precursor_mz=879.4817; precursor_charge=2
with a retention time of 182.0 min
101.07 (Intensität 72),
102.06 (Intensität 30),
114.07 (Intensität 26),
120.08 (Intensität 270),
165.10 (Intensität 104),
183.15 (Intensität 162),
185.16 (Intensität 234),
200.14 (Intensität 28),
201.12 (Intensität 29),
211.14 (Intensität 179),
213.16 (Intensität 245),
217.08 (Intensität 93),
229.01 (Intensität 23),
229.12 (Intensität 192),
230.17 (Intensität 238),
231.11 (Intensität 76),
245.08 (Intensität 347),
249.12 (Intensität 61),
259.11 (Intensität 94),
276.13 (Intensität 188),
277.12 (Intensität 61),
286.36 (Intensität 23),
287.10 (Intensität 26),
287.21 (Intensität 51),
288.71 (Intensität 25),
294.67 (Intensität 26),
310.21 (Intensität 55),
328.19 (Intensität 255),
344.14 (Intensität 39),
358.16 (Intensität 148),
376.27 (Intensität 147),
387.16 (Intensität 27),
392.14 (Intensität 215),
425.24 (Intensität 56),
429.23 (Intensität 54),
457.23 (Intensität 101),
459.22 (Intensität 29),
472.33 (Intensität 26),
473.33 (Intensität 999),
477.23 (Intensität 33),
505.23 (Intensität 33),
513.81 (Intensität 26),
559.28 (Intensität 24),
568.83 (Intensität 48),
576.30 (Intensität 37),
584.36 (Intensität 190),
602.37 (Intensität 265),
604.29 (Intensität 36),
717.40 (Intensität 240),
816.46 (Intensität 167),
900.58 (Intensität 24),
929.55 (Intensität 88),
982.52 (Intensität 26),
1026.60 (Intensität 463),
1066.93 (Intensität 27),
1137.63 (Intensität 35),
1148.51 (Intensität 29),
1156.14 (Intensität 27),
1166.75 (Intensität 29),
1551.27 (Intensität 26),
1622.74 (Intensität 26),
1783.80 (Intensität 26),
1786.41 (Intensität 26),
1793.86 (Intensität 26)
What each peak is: 376.27 y1, 473.33 y2, 602.37 y3, 717.40 y4, 816.46 y5, 929.55 y6, 1026.60 y7, 513.81 y7++, 213.16 b2, 328.19 b3, 457.23 b4, 604.29 b5, 584.36 y3-H2O, 1137.63 y8-NH3, 568.83 y8-H2O++, 185.16 a2, 429.23 a4, 576.30 a5, 183.15 internal PL-CO, 201.12 internal LD-CO, 211.14 internal PL, 217.08 internal DE-CO, 229.12 internal LD, 245.08 internal DE, 249.12 internal EF-CO, 259.11 internal EF-H2O, 276.13 internal FQ, 277.12 internal EF, 310.21 internal PLV, 344.14 internal VDE, 358.16 internal LDE, 392.14 internal DEF, 425.24 internal PLVD, 505.23 internal LDEF, 101.07 Q immonium, 102.06 E immonium, 120.08 F immonium, 230.17 cleaved tag
Putative peptide: VLDEFQPLVDEPK[TMT6plex] (0.99)
Mass error: +2.2 ppm; Backbone bonds with an ion: 11 of 12; Protein: Albumin (ALB, P49065); Position in protein: 397-409; Taxon: Oryctolagus cuniculus; Neutral mass: 1756.949 Da; Residues whose order the peaks leave open: V1-L2

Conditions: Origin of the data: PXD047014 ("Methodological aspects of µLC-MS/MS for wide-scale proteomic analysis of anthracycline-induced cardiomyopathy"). Sample species: Oryctolagus cuniculus. The sample: strain: New Zealand White; material: left ventricular myocardium; tmt channels: daunorubicin-treated and saline control, 3 animals each. Proteins were proteolysed with trypsin. MS2 spectra: HCD, acquired on Q Exactive.